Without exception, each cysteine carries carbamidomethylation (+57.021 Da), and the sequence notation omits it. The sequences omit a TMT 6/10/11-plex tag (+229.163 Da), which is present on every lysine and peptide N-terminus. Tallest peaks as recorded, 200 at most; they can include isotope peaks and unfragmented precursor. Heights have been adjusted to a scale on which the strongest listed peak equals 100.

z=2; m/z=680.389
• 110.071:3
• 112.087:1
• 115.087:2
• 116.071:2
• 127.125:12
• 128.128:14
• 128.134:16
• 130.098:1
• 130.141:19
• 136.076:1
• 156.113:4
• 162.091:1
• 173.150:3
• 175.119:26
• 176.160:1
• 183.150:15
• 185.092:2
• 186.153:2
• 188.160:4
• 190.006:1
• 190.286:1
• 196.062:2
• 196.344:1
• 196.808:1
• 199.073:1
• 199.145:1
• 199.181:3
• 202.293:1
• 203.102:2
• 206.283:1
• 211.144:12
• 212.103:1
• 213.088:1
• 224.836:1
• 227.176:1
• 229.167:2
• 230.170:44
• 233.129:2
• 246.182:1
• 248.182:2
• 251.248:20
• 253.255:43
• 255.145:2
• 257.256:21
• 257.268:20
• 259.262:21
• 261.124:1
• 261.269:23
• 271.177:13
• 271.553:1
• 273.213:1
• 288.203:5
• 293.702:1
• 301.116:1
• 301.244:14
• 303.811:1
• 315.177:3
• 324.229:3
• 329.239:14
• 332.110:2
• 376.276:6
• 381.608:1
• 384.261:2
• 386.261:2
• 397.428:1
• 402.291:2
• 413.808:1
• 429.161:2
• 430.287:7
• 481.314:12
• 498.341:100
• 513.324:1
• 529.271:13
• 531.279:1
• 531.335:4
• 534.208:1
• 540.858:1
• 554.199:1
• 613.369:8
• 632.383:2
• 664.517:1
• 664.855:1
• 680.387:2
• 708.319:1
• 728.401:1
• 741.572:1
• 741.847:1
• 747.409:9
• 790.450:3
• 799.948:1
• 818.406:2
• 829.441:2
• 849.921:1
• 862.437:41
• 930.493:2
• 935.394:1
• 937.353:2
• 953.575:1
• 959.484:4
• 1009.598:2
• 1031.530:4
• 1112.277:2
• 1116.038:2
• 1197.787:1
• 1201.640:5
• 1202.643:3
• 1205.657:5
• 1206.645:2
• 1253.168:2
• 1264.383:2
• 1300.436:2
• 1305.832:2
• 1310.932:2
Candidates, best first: {"VTTTDDPIIR": "99%"}
Mods: only the fixed ones
Chemical formula: C56[13C]4H103N14[15N]O20
Calculated mass: 1358.7608 Da
Protein's organism: Mytilus galloprovincialis
Order not fixed by the main ion series: none
Assignments: imm(R-NH3) 112.087, tag reporter 127.125, tag reporter 128.128, tag reporter 128.134, tag reporter 130.141, y1 175.119, int PI-CO 183.150, int DP-CO 185.092, int II-CO 199.181, int TT 203.102, int PI 211.144, int DP 213.088, int II 227.176, intact tag 230.170, y2-NH3 271.177, y2 288.203, a1 301.244, int PII 324.229, b1 329.239, int TDD 332.110, y3-NH3 384.261, a2 402.291, int TDDP 429.161, b2 430.287, y4-NH3 481.314, y4 498.341, b3-H2O 513.324, b3 531.335, y5 613.369, b4 632.383, prec 2+ 680.387, y6 728.401, b5 747.409, y7 829.441, b6 862.437, y8 930.493, b7 959.484, y9 1031.530

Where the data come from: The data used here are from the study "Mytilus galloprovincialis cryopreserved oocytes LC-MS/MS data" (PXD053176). The sample derives from Mytilus galloprovincialis. The study tests how two cryoprotectants, dimethyl sulfoxide and ethylene glycol, affect Mediterranean mussel oocytes, either alone with flash freezing or followed by monitored slow freezing, against seawater controls. Oocytes from four females were split into five treatments. The 20 samples were TMT-labelled and pooled, so each run holds a mix of conditions. The sample: material: oocytes; multiplexed conditions: seawater control, DMSO 1.5 M, ethylene glycol 1.5 M, each cryoprotectant with flash freezing or monitored slow freezing; fraction: 2. The proteins underwent trypsin digestion. Instrument: LTQ Orbitrap Elite.